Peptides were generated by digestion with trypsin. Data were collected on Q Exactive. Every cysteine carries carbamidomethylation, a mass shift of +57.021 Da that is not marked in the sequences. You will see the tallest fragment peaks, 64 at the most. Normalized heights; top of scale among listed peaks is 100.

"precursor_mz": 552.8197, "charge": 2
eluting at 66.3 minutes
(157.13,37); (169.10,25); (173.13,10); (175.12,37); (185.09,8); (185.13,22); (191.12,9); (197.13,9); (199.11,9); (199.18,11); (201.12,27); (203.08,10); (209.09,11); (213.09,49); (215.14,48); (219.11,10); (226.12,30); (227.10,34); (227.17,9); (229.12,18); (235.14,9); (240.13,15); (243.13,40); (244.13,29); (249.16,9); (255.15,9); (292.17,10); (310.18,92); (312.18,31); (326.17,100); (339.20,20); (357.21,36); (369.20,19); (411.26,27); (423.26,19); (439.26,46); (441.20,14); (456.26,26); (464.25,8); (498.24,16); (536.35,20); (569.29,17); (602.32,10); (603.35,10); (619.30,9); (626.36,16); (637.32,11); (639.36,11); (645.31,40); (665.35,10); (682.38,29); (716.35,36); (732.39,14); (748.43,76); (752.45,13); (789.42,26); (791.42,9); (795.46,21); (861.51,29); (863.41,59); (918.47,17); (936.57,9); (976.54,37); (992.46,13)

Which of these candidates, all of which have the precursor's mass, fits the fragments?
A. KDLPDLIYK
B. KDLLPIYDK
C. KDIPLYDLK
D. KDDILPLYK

A fits best. Number of matched b and y ions: 11 for A, 5 for B, 5 for C and 7 for D.

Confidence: 0.99
Marked peaks:
ion	m/z
b_2-H2O	226.12
b_2-NH3	227.10
b_2	244.13
y_2-H2O	292.17
y_2	310.18
internal-DLP	326.17
b_3-H2O	339.20
b_3	357.21
y_3	423.26
internal-LPDL	439.26
internal-DLPD	441.20
y_4	536.35
b_5	569.29
internal-PDLIY	602.32
b_6-NH3	665.35
b_6	682.38
y_6	748.43
b_7	795.46
y_7	861.51
y_8	976.54